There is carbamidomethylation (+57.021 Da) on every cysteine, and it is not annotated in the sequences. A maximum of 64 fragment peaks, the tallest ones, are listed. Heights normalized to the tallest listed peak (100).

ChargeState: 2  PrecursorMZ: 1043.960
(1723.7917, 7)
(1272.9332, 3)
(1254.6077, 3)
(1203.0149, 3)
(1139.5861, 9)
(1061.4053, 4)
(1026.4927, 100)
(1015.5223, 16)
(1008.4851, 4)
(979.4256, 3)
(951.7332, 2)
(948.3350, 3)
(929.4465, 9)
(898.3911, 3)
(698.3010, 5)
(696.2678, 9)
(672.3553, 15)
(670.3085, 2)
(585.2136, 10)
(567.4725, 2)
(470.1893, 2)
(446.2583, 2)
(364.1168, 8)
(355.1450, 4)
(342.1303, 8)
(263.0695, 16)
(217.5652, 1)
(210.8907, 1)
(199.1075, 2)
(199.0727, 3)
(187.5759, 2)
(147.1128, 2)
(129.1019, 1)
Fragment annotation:
147.1128: y1 +K
446.2583: y4 +DIA
672.3553: y6 +PE
929.4465: y8 +PC
1026.4927: y9 +P
1139.5861: y10 +L
1254.6077: y11 +D
1723.7917: y15
263.0695: b2 +M[+15.9949]D
364.1168: b3 +T
948.3350: b8
1061.4053: b9 +L
129.1019: y1-H2O
1008.4851: y9-H2O
199.0727: b2-CH4SO
199.1075: internal-TP
342.1303: internal-PED
355.1450: internal-PPC
470.1893: internal-PEDQ
585.2136: internal-PEDQD
696.2678: internal-PPCPED
698.3010: internal-PEDQDL
Hits:
1. M[+15.9949]DTPEDQDLPPCPEDIAK: fairly confident
Mods: oxidation on M1
Molecular formula: C86H135N21O35S2
Theoretical neutral mass: 2085.8871 Da
From protein: Cip1-interacting zinc finger protein (CIZ1, Q9ULV3)
Taxon: Homo sapiens

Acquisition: The analysed material came from Homo sapiens. Experimental condition: strain: HEK293T; material: cells; method: Q Exactive, data-dependent MS/MS. Proteins were proteolysed with trypsin. Fragment ions were generated by HCD.